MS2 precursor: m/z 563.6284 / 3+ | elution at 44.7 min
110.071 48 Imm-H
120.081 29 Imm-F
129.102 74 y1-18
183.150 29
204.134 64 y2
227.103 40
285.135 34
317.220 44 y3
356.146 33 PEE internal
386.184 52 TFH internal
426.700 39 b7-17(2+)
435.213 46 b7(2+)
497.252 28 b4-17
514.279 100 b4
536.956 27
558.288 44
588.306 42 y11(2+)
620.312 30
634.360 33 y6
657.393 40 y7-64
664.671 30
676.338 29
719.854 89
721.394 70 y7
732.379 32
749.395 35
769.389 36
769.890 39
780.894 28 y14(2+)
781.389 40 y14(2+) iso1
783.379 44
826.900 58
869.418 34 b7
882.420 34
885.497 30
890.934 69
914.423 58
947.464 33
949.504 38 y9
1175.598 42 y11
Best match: KTFHPEEVSAM[+15.9949]VLGK (99%)
Mods: oxidation on M11; Molecular formula: C75H121N19O23S; Explained intensity: 53%; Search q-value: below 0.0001; From protein: Heat shock protein HSP70 (HSP70, A0A125YXI9); Position in protein: 113-127; Organism: Toxoplasma gondii; Measured neutral mass: 1687.863 Da; Order not shown by the fragments: T2-H4, P5-E6, A10-V12, G14-K15

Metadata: The sample originates from Toxoplasma gondii ME49. The sample was digested using trypsin. What were the spectra measured on? Orbitrap Eclipse.